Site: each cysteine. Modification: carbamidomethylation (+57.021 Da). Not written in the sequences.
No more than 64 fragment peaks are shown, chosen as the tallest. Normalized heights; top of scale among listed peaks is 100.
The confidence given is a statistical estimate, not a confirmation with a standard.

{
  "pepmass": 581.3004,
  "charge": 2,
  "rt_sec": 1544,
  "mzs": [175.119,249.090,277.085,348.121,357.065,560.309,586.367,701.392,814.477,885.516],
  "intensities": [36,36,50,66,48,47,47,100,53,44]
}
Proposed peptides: {"M[Oxidation]EALDALLNR": "99%"}
Calculated mass: 1160.5860 Da
Error: +0.2 ppm
Matched intensity: 82%
Cleavages seen: 5 of 9
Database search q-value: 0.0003
Assigned peaks:
175.119 → y1
586.367 → y5
701.392 → y6
814.477 → y7
885.516 → y8
277.085 → b2
348.121 → b3
249.090 → a2

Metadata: Conditions of this sample: material: biological traces on historical clothing; extract: SDS-PAGE single band, trypsin digest. Protein digestion was performed with trypsin. The instrument in this experiment was Orbitrap Astral.